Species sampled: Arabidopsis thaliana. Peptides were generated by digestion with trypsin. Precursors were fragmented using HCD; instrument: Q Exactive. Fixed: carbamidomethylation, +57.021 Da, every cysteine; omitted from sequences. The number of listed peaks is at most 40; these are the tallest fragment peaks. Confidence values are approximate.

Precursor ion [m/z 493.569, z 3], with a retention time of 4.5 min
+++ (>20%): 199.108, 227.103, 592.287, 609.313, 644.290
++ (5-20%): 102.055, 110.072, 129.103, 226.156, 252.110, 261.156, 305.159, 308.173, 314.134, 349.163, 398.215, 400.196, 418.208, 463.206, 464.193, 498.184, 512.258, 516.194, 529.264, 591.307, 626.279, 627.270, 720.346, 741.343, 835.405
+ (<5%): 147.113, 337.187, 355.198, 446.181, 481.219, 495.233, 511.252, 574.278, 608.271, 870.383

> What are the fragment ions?
147.113 -> y1 +K, 261.156 -> y2 +N, 398.215 -> y3 +H, 512.258 -> y4 +N, 609.313 -> y5 +P, 305.159 -> y5++, 835.405 -> y7 +PE, 418.208 -> y7++, 627.270 -> y11++, 226.156 -> b2 +KP, 355.198 -> b3 +E, 529.264 -> b5 +SS, 644.290 -> b6 +D, 741.343 -> b7 +P, 870.383 -> b8 +E, 129.103 -> y1-H2O, 495.233 -> y4-NH3, 592.287 -> y5-NH3, 720.346 -> y6-H2O, 337.187 -> b3-H2O, 511.252 -> b5-H2O, 626.279 -> b6-H2O, 314.134 -> b6-NH3++, 199.108 -> int. PE-CO, 227.103 -> int. PE, 252.110 -> int. NH, 349.163 -> int. PNH, 463.206 -> int. PNHN, 516.194 -> int. PESSD, 102.055 -> immonium E, 110.072 -> immonium H

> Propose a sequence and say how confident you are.
* KPESSDPEPNHNK, probability 99%

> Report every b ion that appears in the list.
b2, b3, b5, b6, b7 and b8.